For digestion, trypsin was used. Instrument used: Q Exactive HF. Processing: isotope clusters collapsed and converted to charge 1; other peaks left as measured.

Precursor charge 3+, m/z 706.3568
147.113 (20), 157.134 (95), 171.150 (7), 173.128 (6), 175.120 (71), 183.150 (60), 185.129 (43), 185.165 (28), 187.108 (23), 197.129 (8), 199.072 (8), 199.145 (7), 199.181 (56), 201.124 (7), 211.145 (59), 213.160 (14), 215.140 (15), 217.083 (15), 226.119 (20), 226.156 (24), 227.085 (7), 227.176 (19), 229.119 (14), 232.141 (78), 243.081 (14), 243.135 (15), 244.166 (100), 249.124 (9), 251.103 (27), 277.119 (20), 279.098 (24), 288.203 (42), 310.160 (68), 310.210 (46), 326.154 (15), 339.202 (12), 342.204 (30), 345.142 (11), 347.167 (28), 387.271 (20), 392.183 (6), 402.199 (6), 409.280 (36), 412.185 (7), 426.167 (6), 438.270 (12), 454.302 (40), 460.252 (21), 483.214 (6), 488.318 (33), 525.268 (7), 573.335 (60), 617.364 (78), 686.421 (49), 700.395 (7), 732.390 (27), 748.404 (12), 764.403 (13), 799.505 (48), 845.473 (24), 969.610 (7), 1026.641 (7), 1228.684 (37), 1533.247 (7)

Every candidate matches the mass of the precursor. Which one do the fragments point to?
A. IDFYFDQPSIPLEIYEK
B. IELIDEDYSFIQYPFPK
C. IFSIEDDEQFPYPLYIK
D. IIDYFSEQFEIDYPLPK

D, namely IIDYFSEQFEIDYPLPK. b and y ion matches: 2 for A, 3 for B, 1 for C and 8 for D.

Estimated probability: 99%
Peak annotations: [(147.113, "y1"), (244.166, "y2"), (454.302, "y4"), (617.364, "y5"), (732.390, "y6"), (845.473, "y7"), (227.176, "b2"), (342.204, "b3"), (226.156, "y2-H2O"), (199.181, "a2"), (345.142, "int SEQ"), (392.183, "int IDY"), (426.167, "int DYF")]